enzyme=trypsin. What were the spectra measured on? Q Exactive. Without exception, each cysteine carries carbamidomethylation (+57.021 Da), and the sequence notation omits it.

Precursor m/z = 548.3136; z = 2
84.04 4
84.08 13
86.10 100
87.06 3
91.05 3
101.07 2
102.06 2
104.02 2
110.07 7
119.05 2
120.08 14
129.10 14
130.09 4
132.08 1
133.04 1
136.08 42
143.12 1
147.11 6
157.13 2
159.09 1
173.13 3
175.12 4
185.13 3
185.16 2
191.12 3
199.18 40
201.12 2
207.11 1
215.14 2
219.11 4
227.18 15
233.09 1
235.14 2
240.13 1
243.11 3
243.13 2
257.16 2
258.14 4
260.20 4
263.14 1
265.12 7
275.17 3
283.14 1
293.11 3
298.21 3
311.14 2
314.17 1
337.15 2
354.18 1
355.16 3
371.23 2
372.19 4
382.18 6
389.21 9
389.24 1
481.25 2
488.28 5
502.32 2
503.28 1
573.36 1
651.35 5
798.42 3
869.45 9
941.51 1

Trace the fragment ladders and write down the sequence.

The 2+ precursor ion, m/z 548.3136, has neutral mass 1094.613 Da.

Here is the y series, read from the C-terminus and starting from water plus a proton (19.018):
y1 147.11: +128.09 = K
y2 275.17: +128.06 = Q
y3 389.21: +114.04 = N
y4 488.28: +99.07 = V
y5 651.35: +163.07 = Y
y6 798.42: +147.07 = F
y7 869.45: +71.03 = A
From the final y ion to the full peptide (MH+): 226.17 = a gap consistent with L/I + L/I

From the N-terminus, the b series, with one proton (1.007) as its origin:
b2 227.18: +226.17 = a gap consistent with L/I + L/I
b3 298.21: +71.03 = A

Combined: [226.17 Da]AFYVNQK. These steps give only the mass of each gap.

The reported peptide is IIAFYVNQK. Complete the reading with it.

II weighs 226.168, for the gap of 226.17.
Total: 1094.612 Da calculated, 1094.613 Da from the precursor.

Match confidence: 99%
Matched peaks:
  147.11 y1
  275.17 y2
  389.21 y3
  488.28 y4
  651.35 y5
  798.42 y6
  869.45 y7
  227.18 b2
  298.21 b3
  129.10 y1-H2O
  130.09 y1-NH3
  257.16 y2-H2O
  258.14 y2-NH3
  372.19 y3-NH3
  199.18 a2
  157.13 int IA-CO
  185.13 int IA
  191.12 int AF-CO
  219.11 int AF
  235.14 int YV-CO
  243.11 int NQ
  263.14 int YV
  283.14 int FY-CO
  311.14 int FY
  382.18 int AFY
  481.25 int AFYV
  84.04 Q-NH3 immonium
  84.08 K-NH3 immonium
  86.10 L/I immonium
  87.06 N immonium
  101.07 Q immonium
  120.08 F immonium
  136.08 Y immonium